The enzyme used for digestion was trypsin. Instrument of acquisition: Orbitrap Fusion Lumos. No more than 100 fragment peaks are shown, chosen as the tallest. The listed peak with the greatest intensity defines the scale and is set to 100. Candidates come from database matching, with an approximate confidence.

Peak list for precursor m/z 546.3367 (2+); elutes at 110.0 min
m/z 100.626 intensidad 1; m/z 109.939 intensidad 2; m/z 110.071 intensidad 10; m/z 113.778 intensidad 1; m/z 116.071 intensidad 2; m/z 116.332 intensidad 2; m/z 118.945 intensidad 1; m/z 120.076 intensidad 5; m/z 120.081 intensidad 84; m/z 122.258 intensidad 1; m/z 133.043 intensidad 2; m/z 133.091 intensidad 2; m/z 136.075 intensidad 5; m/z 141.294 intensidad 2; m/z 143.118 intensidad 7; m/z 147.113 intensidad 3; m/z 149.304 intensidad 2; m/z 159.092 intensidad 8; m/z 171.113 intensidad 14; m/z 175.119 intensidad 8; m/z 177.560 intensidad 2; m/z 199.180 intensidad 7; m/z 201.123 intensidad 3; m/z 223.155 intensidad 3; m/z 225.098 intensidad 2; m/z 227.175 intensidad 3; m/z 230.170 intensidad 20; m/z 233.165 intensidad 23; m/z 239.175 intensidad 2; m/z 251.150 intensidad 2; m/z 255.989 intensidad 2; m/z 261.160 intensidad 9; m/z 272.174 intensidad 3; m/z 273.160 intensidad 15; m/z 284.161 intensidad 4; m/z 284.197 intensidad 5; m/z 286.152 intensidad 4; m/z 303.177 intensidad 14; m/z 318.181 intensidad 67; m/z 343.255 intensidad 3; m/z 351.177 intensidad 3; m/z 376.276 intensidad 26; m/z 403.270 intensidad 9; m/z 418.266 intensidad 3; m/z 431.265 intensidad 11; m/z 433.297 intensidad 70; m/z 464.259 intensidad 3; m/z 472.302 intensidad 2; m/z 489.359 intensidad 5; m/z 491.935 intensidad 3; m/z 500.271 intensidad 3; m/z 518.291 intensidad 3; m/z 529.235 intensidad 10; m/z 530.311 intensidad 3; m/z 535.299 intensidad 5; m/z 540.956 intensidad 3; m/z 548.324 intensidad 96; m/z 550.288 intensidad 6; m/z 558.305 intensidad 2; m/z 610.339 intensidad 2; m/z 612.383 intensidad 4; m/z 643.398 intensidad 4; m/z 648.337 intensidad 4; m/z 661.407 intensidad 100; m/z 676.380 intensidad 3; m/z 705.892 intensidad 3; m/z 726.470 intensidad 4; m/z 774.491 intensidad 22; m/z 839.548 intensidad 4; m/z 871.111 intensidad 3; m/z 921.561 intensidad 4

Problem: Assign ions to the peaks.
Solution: {"376.276": "y1", "433.297": "y2", "548.324": "y3", "661.407": "y4", "774.491": "y5", "921.561": "y6", "171.113": "b2", "318.181": "b3", "431.265": "b4", "530.311": "y3-H2O", "643.398": "y4-H2O", "143.118": "a2", "403.270": "a4", "199.180": "internal II-CO", "227.175": "internal II", "233.165": "internal LF-CO", "261.160": "internal LF", "120.081": "imm F", "230.170": "whole tag"}

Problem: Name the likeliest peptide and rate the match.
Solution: GLFIIDGK[TMT6plex] - confident, 99%

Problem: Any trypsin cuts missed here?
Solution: The peptide contains none.

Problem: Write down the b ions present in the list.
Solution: b2, b3 and b4.